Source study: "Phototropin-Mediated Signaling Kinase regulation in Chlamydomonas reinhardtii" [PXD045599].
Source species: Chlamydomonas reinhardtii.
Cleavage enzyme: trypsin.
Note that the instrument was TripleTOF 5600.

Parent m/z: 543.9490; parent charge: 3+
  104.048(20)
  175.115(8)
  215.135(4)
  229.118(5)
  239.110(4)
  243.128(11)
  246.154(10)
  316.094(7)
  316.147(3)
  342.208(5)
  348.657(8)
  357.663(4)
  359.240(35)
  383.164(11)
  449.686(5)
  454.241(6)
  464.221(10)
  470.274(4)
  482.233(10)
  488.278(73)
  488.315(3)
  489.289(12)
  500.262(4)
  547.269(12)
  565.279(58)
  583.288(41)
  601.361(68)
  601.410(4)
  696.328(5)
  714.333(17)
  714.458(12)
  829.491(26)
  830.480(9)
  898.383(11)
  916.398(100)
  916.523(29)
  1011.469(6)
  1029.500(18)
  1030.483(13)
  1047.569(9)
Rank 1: HTGSVTMSDIIEIAR - near certain
Precursor mass error: +3.7 ppm
Explained intensity: 81%
Bond coverage: 11 of 14
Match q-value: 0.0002
Order not fixed by the main ion series: H1-T2, G3-S4, A14-R15
Ions assigned: y2 at 246.154, y3 at 359.240, y4 at 488.278, y5 at 601.361, y6 at 714.458, y7 at 829.491, y8 at 916.523, y9 at 1047.569, b2 at 239.110, b4 at 383.164, b5 at 482.233, b6 at 583.288, b7 at 714.333, b7^2 at 357.663, b9 at 916.398, y3-NH3 at 342.208, y4-H2O at 470.274, b5-H2O at 464.221, b6-H2O at 565.279, b7-H2O^2 at 348.657, b9-H2O at 898.383, b9-H2O^2 at 449.686, b10-H2O at 1011.469, a5 at 454.241, internal-DI at 229.118